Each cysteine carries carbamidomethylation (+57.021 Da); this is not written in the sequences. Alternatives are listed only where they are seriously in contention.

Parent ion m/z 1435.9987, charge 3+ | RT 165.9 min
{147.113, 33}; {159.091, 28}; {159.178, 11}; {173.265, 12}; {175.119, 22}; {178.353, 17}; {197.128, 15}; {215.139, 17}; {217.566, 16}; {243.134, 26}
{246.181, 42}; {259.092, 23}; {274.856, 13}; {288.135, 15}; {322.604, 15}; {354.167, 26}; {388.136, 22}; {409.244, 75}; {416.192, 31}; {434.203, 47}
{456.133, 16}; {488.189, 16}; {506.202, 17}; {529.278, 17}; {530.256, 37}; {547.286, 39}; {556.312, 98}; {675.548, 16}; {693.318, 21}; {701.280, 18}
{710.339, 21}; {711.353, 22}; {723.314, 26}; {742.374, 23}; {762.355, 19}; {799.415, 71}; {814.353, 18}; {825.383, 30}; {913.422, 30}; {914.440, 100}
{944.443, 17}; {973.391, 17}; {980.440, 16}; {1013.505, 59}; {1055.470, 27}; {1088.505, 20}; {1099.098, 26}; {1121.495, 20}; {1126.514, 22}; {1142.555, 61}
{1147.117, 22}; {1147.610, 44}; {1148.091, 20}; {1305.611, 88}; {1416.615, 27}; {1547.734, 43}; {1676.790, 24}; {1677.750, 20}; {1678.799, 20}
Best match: unassigned
Neutral mass: 4304.974 Da

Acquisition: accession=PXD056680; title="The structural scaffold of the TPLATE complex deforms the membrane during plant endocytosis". The analysed material came from Arabidopsis thaliana. The peptides come from proteins digested with trypsin.